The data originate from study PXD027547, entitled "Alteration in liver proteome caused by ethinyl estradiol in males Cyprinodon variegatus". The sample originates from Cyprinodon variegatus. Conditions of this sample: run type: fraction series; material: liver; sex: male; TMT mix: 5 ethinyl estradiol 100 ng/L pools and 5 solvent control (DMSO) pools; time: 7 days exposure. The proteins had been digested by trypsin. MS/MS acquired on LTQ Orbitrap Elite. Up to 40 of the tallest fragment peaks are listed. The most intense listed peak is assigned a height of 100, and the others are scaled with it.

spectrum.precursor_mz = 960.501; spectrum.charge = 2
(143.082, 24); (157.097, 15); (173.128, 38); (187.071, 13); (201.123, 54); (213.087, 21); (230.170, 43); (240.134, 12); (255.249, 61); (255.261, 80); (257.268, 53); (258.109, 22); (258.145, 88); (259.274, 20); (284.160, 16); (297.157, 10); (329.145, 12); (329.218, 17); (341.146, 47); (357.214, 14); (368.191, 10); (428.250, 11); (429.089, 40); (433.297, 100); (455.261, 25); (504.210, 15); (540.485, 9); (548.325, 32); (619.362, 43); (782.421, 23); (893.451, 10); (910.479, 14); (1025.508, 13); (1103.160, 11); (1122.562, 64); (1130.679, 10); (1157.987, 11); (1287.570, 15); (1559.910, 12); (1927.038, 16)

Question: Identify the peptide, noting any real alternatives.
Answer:
#1 SLGVAAEGLPDQYADGK[TMT6plex] (confidence 99%)

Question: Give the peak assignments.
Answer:
m/z 433.297: y_2
m/z 548.325: y_3
m/z 619.362: y_4
m/z 782.421: y_5
m/z 910.479: y_6
m/z 1025.508: y_7
m/z 1122.562: y_8
m/z 201.123: b_2
m/z 258.145: b_3
m/z 357.214: b_4
m/z 428.250: b_5
m/z 893.451: y_6-NH3
m/z 240.134: b_3-H2O
m/z 173.128: a_2
m/z 329.218: a_4
m/z 143.082: int(AA)
m/z 157.097: int(GV)
m/z 187.071: int(EG)
m/z 213.087: int(PD)
m/z 258.109: int(AEG)
m/z 329.145: int(AAEG)
m/z 341.146: int(PDQ)
m/z 504.210: int(PDQY)
m/z 230.170: tag ion

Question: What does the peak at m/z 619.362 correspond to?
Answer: m/z: 619.362 | Ion: y_4 | Description: the last 4 residues (ADGK), charge 1+

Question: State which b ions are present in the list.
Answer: b2, b3, b4 and b5.